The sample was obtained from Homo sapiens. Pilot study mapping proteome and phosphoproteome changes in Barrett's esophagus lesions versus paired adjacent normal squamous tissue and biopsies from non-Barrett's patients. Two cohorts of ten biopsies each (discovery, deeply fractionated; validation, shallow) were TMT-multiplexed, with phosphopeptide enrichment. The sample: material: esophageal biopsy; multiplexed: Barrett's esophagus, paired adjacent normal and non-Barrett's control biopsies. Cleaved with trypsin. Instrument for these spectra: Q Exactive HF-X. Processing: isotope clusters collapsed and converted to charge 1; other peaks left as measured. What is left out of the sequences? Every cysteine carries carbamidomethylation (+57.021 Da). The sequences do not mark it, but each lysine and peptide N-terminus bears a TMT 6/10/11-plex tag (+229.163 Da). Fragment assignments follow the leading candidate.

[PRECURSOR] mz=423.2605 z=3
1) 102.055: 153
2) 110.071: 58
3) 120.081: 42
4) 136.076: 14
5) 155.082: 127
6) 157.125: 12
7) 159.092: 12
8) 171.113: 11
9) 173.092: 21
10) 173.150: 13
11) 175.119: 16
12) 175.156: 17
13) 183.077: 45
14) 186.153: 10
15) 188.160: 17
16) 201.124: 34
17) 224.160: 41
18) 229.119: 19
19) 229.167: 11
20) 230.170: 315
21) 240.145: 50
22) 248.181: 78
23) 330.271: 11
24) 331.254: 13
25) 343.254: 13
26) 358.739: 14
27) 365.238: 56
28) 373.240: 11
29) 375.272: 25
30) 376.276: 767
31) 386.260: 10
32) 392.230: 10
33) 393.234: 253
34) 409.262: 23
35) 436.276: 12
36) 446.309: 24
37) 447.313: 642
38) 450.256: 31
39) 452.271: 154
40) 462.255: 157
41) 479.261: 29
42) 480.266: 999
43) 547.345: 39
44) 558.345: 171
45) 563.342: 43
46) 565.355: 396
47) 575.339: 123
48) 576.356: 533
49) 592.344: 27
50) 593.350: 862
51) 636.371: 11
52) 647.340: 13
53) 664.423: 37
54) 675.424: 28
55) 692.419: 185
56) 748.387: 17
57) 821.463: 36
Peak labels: b2 480.266; b3 593.350; y1 376.276; y2 447.313; y3 576.356; a3 565.355; intact tag 230.170; b1 393.234; b4 692.419; y3-H2O 558.345; b2-H2O 462.255; a2 452.271; E immonium 102.055; b3-H2O 575.339; a1 365.238; y2++ 224.160; a4 664.423; b5 821.463; int. SL 201.124; y4 675.424; int. VE 229.119; Y immonium 136.076
Peptide candidates:
1. YSLVEAK | very high, 99%
PTMs: only the fixed ones; Precursor error: +0.6 ppm; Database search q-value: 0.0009; Taxon: Homo sapiens; Order not fixed by the main ion series: none